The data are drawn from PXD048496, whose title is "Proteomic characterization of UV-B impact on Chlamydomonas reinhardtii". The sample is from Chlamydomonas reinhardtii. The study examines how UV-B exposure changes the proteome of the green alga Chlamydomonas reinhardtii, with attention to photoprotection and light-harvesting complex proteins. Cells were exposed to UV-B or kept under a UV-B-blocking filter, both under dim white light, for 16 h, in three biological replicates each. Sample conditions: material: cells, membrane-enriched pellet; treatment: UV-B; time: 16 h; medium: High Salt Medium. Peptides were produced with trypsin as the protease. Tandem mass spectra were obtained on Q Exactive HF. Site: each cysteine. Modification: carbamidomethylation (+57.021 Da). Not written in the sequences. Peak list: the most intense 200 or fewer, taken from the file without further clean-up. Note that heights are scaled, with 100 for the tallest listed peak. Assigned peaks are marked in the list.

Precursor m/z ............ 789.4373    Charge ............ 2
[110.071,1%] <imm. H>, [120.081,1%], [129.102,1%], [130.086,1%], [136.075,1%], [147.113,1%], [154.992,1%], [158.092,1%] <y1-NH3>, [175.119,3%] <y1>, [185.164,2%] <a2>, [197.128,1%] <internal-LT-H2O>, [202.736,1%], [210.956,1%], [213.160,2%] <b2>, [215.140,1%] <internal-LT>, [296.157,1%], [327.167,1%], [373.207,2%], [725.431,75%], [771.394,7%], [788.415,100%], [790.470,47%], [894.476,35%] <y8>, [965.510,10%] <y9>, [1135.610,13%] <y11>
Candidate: VLTEGLAPSVAHLDR (prob. 90%)
Modifications: none; Molecular formula: C69H116N20O22; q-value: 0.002; Species: Chlamydomonas reinhardtii; Measured neutral mass: 1576.860 Da